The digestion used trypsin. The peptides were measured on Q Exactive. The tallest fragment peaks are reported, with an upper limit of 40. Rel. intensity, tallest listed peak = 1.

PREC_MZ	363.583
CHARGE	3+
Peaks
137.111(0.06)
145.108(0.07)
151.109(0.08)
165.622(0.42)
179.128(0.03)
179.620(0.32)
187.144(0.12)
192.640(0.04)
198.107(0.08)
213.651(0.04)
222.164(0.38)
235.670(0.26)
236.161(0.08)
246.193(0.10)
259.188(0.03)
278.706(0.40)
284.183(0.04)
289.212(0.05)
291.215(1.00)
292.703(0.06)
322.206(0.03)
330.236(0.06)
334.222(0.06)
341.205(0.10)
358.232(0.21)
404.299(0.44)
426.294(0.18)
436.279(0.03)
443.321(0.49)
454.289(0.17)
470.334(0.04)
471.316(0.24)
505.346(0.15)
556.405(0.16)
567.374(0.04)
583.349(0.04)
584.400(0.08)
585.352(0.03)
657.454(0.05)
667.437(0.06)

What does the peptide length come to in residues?
Residue count: 7.

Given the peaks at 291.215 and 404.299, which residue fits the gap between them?
The observed gap, 113.084, agrees with the residue mass of leucine or isoleucine (L/I), 113.084.

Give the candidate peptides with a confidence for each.
(+144.10)-RGILTLK(+144.10), probability 99%

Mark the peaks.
{"145.108": "intact tag", "151.109": "b1++", "179.620": "b2++", "236.161": "b3++", "291.215": "y1", "292.703": "b4++", "330.236": "a2", "334.222": "b5-H2O++", "341.205": "b2-NH3", "358.232": "b2", "404.299": "y2", "443.321": "a3", "454.289": "b3-NH3", "471.316": "b3", "505.346": "y3", "556.405": "a4", "567.374": "b4-NH3", "584.400": "b4", "667.437": "b5-H2O"}